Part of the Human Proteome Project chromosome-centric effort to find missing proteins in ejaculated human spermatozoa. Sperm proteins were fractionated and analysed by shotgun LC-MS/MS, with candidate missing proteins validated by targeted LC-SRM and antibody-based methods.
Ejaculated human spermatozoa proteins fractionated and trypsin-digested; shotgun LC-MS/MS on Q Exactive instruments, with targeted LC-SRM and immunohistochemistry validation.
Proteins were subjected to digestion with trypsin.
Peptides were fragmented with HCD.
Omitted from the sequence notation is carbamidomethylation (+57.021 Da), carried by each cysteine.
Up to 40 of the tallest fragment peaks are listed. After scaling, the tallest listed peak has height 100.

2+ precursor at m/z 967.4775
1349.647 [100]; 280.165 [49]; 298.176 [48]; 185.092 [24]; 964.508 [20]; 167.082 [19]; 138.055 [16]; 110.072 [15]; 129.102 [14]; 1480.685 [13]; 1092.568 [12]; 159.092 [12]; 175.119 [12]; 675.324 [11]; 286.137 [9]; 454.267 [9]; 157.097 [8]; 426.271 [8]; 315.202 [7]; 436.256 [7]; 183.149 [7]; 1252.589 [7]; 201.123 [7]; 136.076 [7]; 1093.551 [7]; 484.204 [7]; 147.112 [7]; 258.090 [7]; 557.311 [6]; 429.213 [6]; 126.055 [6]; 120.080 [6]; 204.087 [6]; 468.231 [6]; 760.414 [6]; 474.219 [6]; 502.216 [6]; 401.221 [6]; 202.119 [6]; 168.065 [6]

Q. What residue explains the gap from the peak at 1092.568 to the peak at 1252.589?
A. The peaks are 160.021 apart, matching cysteine (C) with carbamidomethylation with residue mass 160.031.

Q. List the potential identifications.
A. GVPSLMPCQGFCLNVVR (99%)

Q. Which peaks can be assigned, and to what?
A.
175.119,y1
760.414,y6
964.508,y8
1092.568,y9
1252.589,y10
1349.647,y11
675.324,y11^2
1480.685,y12
157.097,b2
454.267,b5
436.256,b5-H2O
129.102,a2
426.271,a5
167.082,internal PS-H2O
185.092,internal PS
201.123,internal SL
258.090,internal PC
280.165,internal PSL-H2O
298.176,internal PSL
429.213,internal PSLM
502.216,internal LMPC
120.080,immonium F

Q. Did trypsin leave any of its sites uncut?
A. Count: 0.

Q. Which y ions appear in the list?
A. y1, y6, y8, y9, y10, y11 and y12.

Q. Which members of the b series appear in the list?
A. b2 and b5.